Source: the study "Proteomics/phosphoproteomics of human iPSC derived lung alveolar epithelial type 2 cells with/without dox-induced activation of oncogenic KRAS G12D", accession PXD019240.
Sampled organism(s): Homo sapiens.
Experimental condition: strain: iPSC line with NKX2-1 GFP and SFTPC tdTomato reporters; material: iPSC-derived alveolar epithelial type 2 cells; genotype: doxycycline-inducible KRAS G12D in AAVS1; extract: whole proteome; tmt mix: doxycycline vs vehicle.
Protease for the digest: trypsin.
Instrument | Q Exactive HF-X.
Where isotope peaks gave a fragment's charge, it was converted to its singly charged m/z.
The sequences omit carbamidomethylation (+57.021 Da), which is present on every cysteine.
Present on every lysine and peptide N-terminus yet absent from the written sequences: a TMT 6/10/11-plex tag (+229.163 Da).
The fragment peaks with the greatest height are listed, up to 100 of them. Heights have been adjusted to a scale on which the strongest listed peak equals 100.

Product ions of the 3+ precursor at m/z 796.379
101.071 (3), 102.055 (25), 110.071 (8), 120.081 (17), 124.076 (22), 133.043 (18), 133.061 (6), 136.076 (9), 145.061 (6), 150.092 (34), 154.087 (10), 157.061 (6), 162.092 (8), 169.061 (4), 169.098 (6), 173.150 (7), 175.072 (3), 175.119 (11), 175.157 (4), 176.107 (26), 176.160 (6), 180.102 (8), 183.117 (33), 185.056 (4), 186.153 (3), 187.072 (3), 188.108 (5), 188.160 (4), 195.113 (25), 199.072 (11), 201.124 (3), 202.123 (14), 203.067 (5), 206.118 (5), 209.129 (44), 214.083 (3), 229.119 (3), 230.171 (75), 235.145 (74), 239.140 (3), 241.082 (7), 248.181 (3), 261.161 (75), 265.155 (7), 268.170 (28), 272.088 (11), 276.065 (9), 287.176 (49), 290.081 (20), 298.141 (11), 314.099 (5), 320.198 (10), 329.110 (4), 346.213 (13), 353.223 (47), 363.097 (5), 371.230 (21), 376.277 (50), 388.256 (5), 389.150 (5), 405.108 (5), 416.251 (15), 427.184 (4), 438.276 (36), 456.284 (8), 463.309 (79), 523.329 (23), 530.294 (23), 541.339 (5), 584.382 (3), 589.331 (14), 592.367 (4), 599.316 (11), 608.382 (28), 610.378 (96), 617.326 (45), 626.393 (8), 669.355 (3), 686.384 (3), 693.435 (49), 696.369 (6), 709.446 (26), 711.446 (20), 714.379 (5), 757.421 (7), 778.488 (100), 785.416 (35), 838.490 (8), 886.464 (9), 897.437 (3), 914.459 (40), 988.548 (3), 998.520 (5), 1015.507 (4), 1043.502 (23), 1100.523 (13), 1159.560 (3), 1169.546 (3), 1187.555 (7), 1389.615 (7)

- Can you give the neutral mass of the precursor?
  From (m/z − 1.00728) × 3 we get 2386.115 Da.

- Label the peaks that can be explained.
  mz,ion
376.28,y1
463.31,y2
610.38,y3
709.45,y4
838.49,y5
998.52,y6
416.25,b1
530.29,b2
617.33,b3
714.38,b4
785.42,b5
914.46,b6
1043.50,b7
1100.52,b8
1187.56,b9
1389.62,b11
592.37,y3-H2O
599.32,b3-H2O
696.37,b4-H2O
897.44,b6-NH3
1169.55,b9-H2O
388.26,a1
589.33,a3
686.38,a4
757.42,a5
886.46,a6
1015.51,a7
1159.56,a9
298.14,internal PAE
363.10,internal SDC
389.15,internal CEV
405.11,internal DCE
427.18,internal PAEE
102.06,imm(E)
120.08,imm(F)
133.04,imm(C(cam))
230.17,tag ion

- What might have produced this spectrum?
  WNSPAEEGSSDCEVFSK (prob. 99%)

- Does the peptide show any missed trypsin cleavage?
  No missed sites.

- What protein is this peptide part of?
  Heat shock 70 kDa protein 4 (HSPA4, P34932), residues 406 to 422.

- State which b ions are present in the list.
  b1, b2, b3, b4, b5, b6, b7, b8, b9 and b11.

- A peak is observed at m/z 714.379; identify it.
  m/z 714.379 is assigned as b4, that is, the first 4 residues (WNSP), charge 1+.